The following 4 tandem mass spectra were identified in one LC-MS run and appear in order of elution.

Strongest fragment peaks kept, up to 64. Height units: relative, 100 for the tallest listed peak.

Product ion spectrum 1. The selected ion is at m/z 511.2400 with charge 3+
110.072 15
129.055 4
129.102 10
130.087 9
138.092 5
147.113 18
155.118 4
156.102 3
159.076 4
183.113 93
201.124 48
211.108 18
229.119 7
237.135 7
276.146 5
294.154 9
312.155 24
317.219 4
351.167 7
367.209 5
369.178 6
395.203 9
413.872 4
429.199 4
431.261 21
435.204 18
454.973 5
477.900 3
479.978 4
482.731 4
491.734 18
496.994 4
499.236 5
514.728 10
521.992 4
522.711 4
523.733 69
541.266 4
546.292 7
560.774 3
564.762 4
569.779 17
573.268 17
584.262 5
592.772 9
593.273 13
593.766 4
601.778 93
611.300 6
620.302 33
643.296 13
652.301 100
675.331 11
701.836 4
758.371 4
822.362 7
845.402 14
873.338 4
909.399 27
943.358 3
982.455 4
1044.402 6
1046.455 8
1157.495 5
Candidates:
#1 EVTGVHSM[Oxidation]EDNGIK: firm, 99%
Calculated monoisotopic mass: 1530.6984 Da
Precursor mass error: -0.2 ppm
Matched intensity: 75%
Bond coverage: 12 of 13
Peak labels: 110.072 imm(H); 129.102 y1-H2O; 130.087 y1-NH3; 147.113 y1; 159.076 internal TG; 201.124 a2; 211.108 b2-H2O; 229.119 b2; 237.135 internal VH; 294.154 internal GVH; 317.219 y3; 369.178 b4-H2O; 395.203 internal TGVH; 429.199 b8^2+; 431.261 y4; 435.204 y12^3+; 491.734 y9-CH4SO^2+; 514.728 y9-H2O^2+; 523.733 y9^2+; 541.266 y10-CH4SO^2+; 546.292 y5; 569.779 y11-CH4SO^2+; 573.268 y10^2+; 592.772 y11-H2O^2+; 593.273 y11-H2O^2+ isotope; 601.778 y11^2+; 620.302 y12-CH4SO^2+; 643.296 y12-H2O^2+; 652.301 y12^2+; 675.331 y6; 701.836 y13^2+; 758.371 y7-CH4SO; 822.362 y7; 845.402 y8-CH4SO; 909.399 y8; 982.455 y9-CH4SO; 1046.455 y9

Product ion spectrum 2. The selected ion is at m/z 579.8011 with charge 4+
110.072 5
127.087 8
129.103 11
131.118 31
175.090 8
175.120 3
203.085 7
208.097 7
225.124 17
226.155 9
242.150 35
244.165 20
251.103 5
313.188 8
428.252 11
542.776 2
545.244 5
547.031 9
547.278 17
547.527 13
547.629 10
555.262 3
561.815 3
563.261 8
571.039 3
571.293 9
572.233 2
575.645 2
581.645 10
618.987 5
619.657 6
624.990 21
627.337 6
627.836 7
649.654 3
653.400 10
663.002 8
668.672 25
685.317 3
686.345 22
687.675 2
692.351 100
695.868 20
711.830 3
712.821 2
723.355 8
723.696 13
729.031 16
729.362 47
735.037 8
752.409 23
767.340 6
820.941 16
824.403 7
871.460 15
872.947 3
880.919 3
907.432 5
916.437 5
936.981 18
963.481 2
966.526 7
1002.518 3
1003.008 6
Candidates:
#1 LQAMMTHLHMRPSEPKPSPK: firm, 99%
Calculated monoisotopic mass: 2315.1701 Da
Precursor mass error: +2.2 ppm
Matched intensity: 58%
Bond coverage: 15 of 19
Peak labels: 110.072 imm(H); 129.103 y1-H2O; 175.090 internal AM-CO; 203.085 internal AM; 225.124 b2-NH3; 226.155 y2-H2O; 242.150 b2; 244.165 y2; 313.188 b3; 428.252 y4; 547.629 y14^3+; 555.262 b14^3+; 561.815 y10^2+; 624.990 y16^3+; 627.337 y11^2+; 627.836 y11^2+ isotope; 653.400 y6; 668.672 y17^3+; 692.351 y18^3+; 695.868 y12^2+; 735.037 y19^3+; 752.409 y13^2+; 820.941 y14^2+; 871.460 y15^2+; 880.919 b15^2+; 936.981 y16^2+; 966.526 y9

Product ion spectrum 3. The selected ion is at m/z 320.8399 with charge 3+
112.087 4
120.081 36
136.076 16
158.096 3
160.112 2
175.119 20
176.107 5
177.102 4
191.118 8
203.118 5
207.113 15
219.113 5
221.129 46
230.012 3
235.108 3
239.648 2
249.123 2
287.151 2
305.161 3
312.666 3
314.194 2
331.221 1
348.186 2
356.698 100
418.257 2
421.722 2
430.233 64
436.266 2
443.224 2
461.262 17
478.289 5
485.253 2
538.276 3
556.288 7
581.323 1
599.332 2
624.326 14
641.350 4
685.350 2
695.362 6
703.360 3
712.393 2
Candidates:
#1 TFAYFRR: firm, 99%
Calculated monoisotopic mass: 959.4977 Da
Precursor mass error: +0.1 ppm
Matched intensity: 89%
Bond coverage: 6 of 6
Peak labels: 112.087 imm(R-NH3); 120.081 imm(F); 136.076 imm(Y); 175.119 y1; 191.118 internal FA-CO; 207.113 internal AY-CO; 219.113 internal FA; 221.129 a2; 235.108 internal AY; 239.648 y3^2+; 249.123 b2; 312.666 y4-NH3^2+; 314.194 y2-NH3; 331.221 y2; 348.186 y5-NH3^2+; 356.698 y5^2+; 421.722 y6-NH3^2+; 430.233 y6^2+; 461.262 y3-NH3; 478.289 y3; 538.276 internal AYFR; 624.326 y4-NH3; 641.350 y4; 695.362 y5-NH3; 712.393 y5

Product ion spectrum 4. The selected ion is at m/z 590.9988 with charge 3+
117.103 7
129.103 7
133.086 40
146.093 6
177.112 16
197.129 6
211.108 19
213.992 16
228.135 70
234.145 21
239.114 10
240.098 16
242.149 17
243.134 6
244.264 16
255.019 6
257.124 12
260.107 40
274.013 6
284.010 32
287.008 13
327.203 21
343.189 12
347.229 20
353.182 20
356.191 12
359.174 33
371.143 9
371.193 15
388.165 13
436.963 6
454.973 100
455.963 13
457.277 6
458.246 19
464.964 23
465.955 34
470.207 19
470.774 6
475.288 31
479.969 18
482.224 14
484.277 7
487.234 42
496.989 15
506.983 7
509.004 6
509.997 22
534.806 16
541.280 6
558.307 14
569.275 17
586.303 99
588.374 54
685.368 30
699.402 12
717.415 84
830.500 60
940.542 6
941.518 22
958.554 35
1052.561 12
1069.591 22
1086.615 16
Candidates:
#1 VQMQVVQQLEIQLSK: firm, 99%
Calculated monoisotopic mass: 1769.9710 Da
Precursor mass error: +2.0 ppm
Matched intensity: 64%
Bond coverage: 12 of 14
Peak labels: 129.103 y1-H2O; 211.108 b2-NH3; 228.135 b2; 234.145 y2; 242.149 internal QL; 243.134 internal LE; 257.124 internal QQ; 260.107 internal QM; 327.203 internal QVV; 347.229 y3; 353.182 internal QLE-H2O; 356.191 internal VQQ; 359.174 b3; 371.193 internal QLE; 388.165 internal QMQ; 457.277 y4-H2O; 458.246 internal MQVV; 470.207 b4-NH3; 470.774 y8-H2O^2+; 475.288 y4; 484.277 internal QLEI; 487.234 b4; 534.806 y9-H2O^2+; 558.307 a5; 569.275 b5-NH3; 586.303 b5; 588.374 y5; 685.368 b6; 699.402 y6-H2O; 717.415 y6; 830.500 y7; 940.542 y8-H2O; 958.554 y8; 1069.591 y9-NH3; 1086.615 y9

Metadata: Organism: Homo sapiens. Peptides were generated by digestion with trypsin. Fragmentation = HCD.